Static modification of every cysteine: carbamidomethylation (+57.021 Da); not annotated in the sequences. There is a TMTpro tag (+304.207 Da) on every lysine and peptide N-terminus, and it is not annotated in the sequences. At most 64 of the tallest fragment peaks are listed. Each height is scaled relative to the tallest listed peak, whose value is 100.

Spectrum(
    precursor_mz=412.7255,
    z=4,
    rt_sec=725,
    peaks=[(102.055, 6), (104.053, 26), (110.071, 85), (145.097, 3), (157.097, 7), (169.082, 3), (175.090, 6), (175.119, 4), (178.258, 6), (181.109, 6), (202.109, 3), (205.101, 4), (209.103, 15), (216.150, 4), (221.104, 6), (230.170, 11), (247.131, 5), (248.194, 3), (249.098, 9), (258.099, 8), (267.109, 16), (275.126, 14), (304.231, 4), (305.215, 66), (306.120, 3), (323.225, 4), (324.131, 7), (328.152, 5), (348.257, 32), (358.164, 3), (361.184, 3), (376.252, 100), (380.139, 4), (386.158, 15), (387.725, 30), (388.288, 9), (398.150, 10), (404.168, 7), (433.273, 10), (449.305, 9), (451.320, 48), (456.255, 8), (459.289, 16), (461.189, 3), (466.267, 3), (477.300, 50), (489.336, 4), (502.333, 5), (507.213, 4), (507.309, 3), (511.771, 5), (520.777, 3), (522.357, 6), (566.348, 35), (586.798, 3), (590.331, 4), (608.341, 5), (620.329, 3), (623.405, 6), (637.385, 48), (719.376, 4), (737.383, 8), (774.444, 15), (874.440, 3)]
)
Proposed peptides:
1) ATMEHHADK	almost certain
Mods: only the fixed ones; Share of listed intensity explained: 83%; Bond coverage: 8 of 8; Species: Mus musculus; Precursor neutral mass: 1646.873 Da; Order not fixed by the main ion series: none
Labelled peaks:
- 102.055: imm(E)
- 104.053: imm(M)
- 110.071: imm(H)
- 181.109: int HA-CO
- 209.103: int HA
- 247.131: int HH-CO
- 249.098: int EH-H2O
- 267.109: int EH
- 275.126: int HH
- 305.215: whole tag
- 324.131: int HAD
- 348.257: a_1
- 376.252: b_1
- 380.139: int MEH-H2O
- 386.158: int EHH-H2O
- 387.725: y_4²⁺
- 398.150: int MEH
- 404.168: int EHH
- 449.305: a_2
- 451.320: y_1
- 456.255: y_5²⁺
- 459.289: b_2-H2O
- 461.189: int HHAD
- 477.300: b_2
- 511.771: y_6-H2O²⁺
- 520.777: y_6²⁺
- 566.348: y_2
- 590.331: b_3-H2O
- 608.341: b_3
- 637.385: y_3
- 719.376: b_4-H2O
- 737.383: b_4
- 774.444: y_4
- 874.440: b_5

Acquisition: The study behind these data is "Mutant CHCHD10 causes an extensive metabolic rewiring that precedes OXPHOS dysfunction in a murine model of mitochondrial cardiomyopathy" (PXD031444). In terms of species, the sample is from Mus musculus. Sample details: material: heart. Proteolysis was carried out with trypsin. MS instrument: Orbitrap Fusion Lumos | fragmentation: HCD.